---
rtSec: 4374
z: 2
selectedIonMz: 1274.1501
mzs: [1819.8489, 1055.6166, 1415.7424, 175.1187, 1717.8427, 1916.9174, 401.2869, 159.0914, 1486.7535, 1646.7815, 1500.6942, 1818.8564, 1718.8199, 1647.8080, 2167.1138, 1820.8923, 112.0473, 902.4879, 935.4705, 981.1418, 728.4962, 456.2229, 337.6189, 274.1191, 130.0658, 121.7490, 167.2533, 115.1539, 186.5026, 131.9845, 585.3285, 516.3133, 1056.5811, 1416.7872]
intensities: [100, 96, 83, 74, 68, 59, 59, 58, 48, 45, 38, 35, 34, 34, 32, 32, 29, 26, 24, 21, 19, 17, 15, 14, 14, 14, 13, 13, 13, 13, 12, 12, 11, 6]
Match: GVSWTVVTAC(cam)ASGTDALGNALDIIR (confidence 90%)
Precursor error: +2.3 ppm | Cleavages seen: 6 of 24 | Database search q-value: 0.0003 | Order taken from the database: G1-T8, A9-A11, S12-D15, A16-L21
Fragment matches:
y1: 175.1187
y3: 401.2869
y4: 516.3133
y10: 1055.6166
y14: 1415.7424
y17: 1717.8427
W immonium: 159.0914

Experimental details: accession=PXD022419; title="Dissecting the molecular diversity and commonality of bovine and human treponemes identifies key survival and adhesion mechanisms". Sample conditions: organism: Treponema pedis; material: cell pellet. The digestion used trypsin. What were the spectra measured on? Q Exactive.